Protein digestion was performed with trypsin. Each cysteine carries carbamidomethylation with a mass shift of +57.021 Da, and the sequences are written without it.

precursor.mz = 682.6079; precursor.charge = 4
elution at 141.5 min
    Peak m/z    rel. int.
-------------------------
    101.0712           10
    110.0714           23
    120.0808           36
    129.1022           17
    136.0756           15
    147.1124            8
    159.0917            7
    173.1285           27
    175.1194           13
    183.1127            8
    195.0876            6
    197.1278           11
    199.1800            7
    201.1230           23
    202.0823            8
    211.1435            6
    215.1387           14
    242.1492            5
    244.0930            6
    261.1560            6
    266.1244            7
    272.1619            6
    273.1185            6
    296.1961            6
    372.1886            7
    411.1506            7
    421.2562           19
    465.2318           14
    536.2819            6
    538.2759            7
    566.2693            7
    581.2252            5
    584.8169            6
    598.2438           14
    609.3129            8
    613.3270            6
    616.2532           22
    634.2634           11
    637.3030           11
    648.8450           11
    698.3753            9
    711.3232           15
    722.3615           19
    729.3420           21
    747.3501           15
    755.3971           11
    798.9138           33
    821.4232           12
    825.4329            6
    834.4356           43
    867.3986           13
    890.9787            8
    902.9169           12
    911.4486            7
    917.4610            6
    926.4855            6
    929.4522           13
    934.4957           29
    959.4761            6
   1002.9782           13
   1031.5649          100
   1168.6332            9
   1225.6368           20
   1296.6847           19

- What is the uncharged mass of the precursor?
  By the relation M = (m/z − 1.00728) × 4, M is 2726.402 Da.

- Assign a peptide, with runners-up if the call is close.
  - QDTTSTIISIASNVAGHPLVWDFVR | 99%

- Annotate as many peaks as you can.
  {"a1": 101.0712, "immonium H": 110.0714, "immonium F": 120.0808, "immonium W": 159.0917, "IS-CO internal": 173.1285, "y1": 175.1194, "IS-H2O internal": 183.1127, "GH internal": 195.0876, "TI-H2O internal": 197.1278, "IS internal": 201.1230, "SN internal": 202.0823, "PL internal": 211.1435, "TI internal": 215.1387, "b2": 244.0930, "AGH internal": 266.1244, "SIA internal": 272.1619, "ASN internal": 273.1185, "ASNV internal": 372.1886, "y3": 421.2562, "y4": 536.2819, "y9++": 584.8169, "y10++": 613.3270, "b6-H2O": 616.2532, "b6": 634.2634, "y11++": 648.8450, "y12++": 698.3753, "y5": 722.3615, "b7-H2O": 729.3420, "b7": 747.3501, "y13++": 755.3971, "y14++": 798.9138, "y6": 821.4232, "y15-H2O++": 825.4329, "y15++": 834.4356, "y16++": 890.9787, "b9-H2O": 929.4522, "y17++": 934.4957, "y8": 1031.5649, "y9": 1168.6332, "y10": 1225.6368, "y11": 1296.6847}

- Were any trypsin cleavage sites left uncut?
  No site was missed.

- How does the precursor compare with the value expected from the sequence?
  The theoretical value, m/z 682.6080, yields a relative error of -0.1 ppm.

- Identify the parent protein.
  Aminopeptidase N (Anpep, P97449), residues 856 to 880.